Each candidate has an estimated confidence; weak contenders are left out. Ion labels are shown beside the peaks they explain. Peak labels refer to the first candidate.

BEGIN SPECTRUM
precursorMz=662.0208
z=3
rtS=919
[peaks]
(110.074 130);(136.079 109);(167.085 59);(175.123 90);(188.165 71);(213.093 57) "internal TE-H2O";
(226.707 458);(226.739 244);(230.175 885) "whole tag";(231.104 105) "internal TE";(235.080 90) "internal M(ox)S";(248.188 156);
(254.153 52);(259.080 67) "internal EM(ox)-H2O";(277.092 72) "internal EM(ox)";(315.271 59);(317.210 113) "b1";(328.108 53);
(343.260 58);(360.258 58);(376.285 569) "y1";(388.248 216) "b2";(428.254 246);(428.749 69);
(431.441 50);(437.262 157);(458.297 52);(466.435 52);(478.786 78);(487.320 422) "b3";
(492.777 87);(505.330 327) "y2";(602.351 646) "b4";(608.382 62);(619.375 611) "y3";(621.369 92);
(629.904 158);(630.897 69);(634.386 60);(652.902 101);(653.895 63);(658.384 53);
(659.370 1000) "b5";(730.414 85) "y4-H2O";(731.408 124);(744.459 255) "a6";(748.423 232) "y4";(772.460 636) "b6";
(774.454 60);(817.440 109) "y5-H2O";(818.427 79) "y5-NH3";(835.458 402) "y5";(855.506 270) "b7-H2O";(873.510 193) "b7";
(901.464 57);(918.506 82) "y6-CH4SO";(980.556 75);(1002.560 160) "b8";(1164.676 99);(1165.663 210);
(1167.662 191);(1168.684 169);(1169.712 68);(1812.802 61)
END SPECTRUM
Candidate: (tmt)-SAVDGLTEM(ox)SENEK(tmt)
Posterior probability: 90%
Mods: a TMT 6/10/11-plex tag on the N-terminus, oxidation on M9 and a TMT 6/10/11-plex tag on K14
Molecular formula: C76[13C]8H140N18[15N]2O32S
Error: +26.9 ppm
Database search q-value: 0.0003
Observed mass: 1983.041 Da
Residues the ladder does not order: none

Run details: Material from Arabidopsis thaliana was analysed. The sample: material: whole seedlings. Enzyme used for proteolysis: trypsin. Instrument used: Q Exactive. Fragmentation used: HCD.